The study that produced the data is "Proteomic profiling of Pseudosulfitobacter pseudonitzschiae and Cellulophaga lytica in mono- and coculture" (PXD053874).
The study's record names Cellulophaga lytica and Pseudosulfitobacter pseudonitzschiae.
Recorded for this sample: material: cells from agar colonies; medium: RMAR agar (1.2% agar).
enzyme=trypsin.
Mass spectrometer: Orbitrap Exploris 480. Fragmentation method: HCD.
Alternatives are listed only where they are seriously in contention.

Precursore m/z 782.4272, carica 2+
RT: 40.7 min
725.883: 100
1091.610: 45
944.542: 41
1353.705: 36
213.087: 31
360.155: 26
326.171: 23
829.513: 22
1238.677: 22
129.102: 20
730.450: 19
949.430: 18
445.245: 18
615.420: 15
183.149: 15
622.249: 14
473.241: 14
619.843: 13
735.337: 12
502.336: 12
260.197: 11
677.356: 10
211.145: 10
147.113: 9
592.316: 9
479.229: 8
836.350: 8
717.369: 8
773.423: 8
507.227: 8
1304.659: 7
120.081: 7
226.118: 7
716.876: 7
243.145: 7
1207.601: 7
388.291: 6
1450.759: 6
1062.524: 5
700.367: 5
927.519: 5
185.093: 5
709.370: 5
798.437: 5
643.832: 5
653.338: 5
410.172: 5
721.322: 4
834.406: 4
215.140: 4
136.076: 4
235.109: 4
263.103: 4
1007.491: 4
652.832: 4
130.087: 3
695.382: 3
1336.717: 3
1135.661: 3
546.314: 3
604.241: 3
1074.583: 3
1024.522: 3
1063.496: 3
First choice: LPDFFDVDINKLK (confidence 0.99)
Formula: C74H114N16O21
Monoisotopic mass: 1562.8344 Da
Precursor mass error: +3.5 ppm
Matched intensity: 90%
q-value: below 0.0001
Taxon: Cellulophaga lytica
Observed mass: 1562.840 Da
Fragment annotation:
  725.883 y12++
  1091.610 y9
  944.542 y8
  1353.705 y11
  213.087 int. PD
  360.155 int. PDF
  326.171 b3
  829.513 y7
  1238.677 y10
  129.102 y1-H2O
  730.450 y6
  949.430 b8
  445.245 a4
  615.420 y5
  183.149 a2
  622.249 int. PDFFD
  473.241 b4
  619.843 y10++
  735.337 b6
  502.336 y4
  260.197 y2
  677.356 y11++
  211.145 b2
  147.113 y1
  717.369 y12-NH3++
  773.423 p-H2O++
  507.227 int. PDFF
  1304.659 b11
  120.081 Imm-F
  716.876 y12-H2O++
  243.145 int. NK
  388.291 y3
  1450.759 y12
  1062.524 b9
  700.367 b12-H2O++
  927.519 y8-NH3
  185.093 int. PD-CO
  709.370 b12++
  643.832 b11-H2O++
  653.338 b11++ isotope
  410.172 int. DFF
  721.322 int. PDFFDV
  834.406 b7
  235.109 int. DF-CO
  263.103 int. DF
  652.832 b11++
  130.087 y1-NH3
  546.314 y9++
  1074.583 y9-NH3